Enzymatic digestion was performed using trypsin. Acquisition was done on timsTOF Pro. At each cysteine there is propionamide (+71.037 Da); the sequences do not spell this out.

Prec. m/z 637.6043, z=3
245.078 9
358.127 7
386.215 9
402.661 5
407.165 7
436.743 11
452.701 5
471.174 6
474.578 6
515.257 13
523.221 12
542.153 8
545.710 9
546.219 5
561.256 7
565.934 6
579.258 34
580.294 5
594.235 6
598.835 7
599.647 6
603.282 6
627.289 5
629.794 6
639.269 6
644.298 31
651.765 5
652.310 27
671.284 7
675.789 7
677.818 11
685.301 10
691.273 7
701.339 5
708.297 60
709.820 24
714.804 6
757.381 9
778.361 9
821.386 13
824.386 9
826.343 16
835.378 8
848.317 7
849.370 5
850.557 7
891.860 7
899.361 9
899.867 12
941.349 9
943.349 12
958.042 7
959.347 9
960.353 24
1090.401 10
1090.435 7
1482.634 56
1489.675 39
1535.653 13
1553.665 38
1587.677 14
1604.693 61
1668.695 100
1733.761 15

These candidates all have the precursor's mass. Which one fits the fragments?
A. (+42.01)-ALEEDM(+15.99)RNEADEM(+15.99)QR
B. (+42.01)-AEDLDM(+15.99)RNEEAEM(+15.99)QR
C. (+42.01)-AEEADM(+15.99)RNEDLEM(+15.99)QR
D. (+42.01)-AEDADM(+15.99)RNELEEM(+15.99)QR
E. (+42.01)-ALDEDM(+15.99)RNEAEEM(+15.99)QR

(D)

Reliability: very high
Identified fragments: 579.258 is y4+, 708.297 is y5+, 821.386 is y6+, 1482.634 is y11+, 1553.665 is y12+, 1668.695 is y13+, 899.361 is y14++, 358.127 is b3+, 1090.401 is b9+, 545.710 is b9++, 386.215 is y3-CH4SO+, 515.257 is y4-CH4SO+, 561.256 is y4-H2O+, 644.298 is y5-CH4SO+, 691.273 is y5-NH3+, 757.381 is y6-CH4SO+, 675.789 is y10-NH3++, 1489.675 is y12-CH4SO+, 1535.653 is y12-H2O+, 1604.693 is y13-CH4SO+, 826.343 is y13-NH3++, 943.349 is b8-H2O+, 245.078 is int(ED), 899.867 is y14++ M+1